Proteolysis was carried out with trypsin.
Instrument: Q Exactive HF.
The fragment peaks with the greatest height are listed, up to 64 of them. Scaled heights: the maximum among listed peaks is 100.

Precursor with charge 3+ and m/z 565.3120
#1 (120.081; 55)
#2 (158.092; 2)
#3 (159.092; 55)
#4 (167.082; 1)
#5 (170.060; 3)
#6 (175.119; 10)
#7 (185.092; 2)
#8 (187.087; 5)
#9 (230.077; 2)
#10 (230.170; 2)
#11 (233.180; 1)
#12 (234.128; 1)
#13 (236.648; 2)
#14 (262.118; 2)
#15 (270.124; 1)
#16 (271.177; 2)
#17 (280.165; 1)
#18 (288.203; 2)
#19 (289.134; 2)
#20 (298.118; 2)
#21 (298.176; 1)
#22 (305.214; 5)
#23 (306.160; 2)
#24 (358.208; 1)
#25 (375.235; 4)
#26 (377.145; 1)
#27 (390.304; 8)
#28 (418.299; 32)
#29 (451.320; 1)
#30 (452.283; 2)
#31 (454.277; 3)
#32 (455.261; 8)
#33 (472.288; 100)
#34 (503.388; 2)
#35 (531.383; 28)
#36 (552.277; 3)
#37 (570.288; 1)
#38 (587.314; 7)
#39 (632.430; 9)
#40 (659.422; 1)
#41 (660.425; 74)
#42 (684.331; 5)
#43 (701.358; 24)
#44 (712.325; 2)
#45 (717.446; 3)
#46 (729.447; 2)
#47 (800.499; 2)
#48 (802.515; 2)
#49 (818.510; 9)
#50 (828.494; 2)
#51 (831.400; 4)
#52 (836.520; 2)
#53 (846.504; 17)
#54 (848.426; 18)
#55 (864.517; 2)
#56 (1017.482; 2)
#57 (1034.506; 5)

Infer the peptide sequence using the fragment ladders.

Precursor m/z = 565.3120, charge = 3+, neutral mass = 1692.914 Da.

y ions in order from the C-terminus, measured from water plus a proton (19.018):
y1 175.119: +156.101 = R
y2 288.203: +113.084 = L/I
y3 375.235: +87.032 = S
y4 472.288: +97.053 = P
y5 587.314: +115.026 = D
y6 701.358: +114.044 = N
y7 848.426: +147.068 = F
y8 1034.506: +186.080 = W
Remainder from the last y ion to MH+: 659.42 = a gap, left open

The b ladder begins at 1.007 (a proton) and is read from the N-terminus:
b1 418.299: +417.292 = L/I with the terminal +304.21
b2 531.383: +113.084 = L/I
b3 660.425: +129.042 = E
b4 846.504: +186.079 = W

[TMTpro]-LLEWFNDPSLR, calculated mass 1692.916 Da, is the peptide that was matched. The ladders do not distinguish L from I.

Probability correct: 99%
Annotated peaks: 175.119 is y1, 288.203 is y2, 375.235 is y3, 472.288 is y4, 236.648 is y4^2, 587.314 is y5, 701.358 is y6, 848.426 is y7, 1034.506 is y8, 418.299 is b1, 531.383 is b2, 660.425 is b3, 846.504 is b4, 158.092 is y1-NH3, 271.177 is y2-NH3, 358.208 is y3-NH3, 454.277 is y4-H2O, 455.261 is y4-NH3, 570.288 is y5-NH3, 684.331 is y6-NH3, 831.400 is y7-NH3, 1017.482 is y8-NH3, 828.494 is b4-H2O, 390.304 is a1, 503.388 is a2, 632.430 is a3, 818.510 is a4, 167.082 is internal-PS-H2O, 185.092 is internal-PS, 230.077 is internal-ND, 262.118 is internal-FN, 280.165 is internal-PSL-H2O, 298.176 is internal-PSL, 377.145 is internal-FND, 120.081 is Imm-F, 159.092 is Imm-W, 305.214 is whole tag